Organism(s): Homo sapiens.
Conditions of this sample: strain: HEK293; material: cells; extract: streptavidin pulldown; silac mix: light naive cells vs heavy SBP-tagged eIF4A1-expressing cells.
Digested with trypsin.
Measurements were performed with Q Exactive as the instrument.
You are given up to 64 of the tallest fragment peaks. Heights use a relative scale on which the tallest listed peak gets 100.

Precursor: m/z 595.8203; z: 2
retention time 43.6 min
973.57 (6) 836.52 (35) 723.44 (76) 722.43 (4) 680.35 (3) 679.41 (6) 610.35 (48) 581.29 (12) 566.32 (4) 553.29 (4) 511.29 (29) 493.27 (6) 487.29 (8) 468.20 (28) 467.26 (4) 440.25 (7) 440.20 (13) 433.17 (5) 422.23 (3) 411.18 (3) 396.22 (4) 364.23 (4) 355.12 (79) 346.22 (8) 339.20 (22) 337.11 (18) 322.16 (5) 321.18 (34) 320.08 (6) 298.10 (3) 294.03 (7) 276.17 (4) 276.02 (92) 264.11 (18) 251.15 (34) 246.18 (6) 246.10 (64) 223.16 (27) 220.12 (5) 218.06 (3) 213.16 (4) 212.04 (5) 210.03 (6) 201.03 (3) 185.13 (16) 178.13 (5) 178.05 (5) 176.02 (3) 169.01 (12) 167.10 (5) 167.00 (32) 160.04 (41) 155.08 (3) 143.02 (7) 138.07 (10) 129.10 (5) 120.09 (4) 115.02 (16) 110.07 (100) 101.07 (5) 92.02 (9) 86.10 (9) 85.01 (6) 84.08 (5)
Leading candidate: GC(+57.02)HLLVATPGR(+10.01) [confident]
Modifications: carbamidomethylation on C2 and a heavy SILAC label on R11
Molecular formula: C44[13C]6H85N13[15N]4O14S
Matched intensity: 55%
Bond coverage: 8 of 10
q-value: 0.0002
Observed mass: 1189.626 Da
Order not fixed by the main ion series: G1-C2, P9-G10
Matched peaks: 86.10 -> immonium L/I | 110.07 -> immonium H | 155.08 -> int PG | 185.13 -> y1+ | 213.16 -> int LV | 218.06 -> b2+ | 223.16 -> int HL-CO | 251.15 -> int HL | 298.10 -> int C(+57.02)H | 337.11 -> b3-H2O+ | 339.20 -> y3+ | 355.12 -> b3+ | 364.23 -> int HLL | 411.18 -> int C(+57.02)HL | 440.25 -> y4+ | 468.20 -> b4+ | 487.29 -> y9++ | 493.27 -> y5-H2O+ | 511.29 -> y5+ | 553.29 -> a5+ | 581.29 -> b5+ | 610.35 -> y6+ | 680.35 -> b6+ | 723.44 -> y7+ | 836.52 -> y8+ | 973.57 -> y9+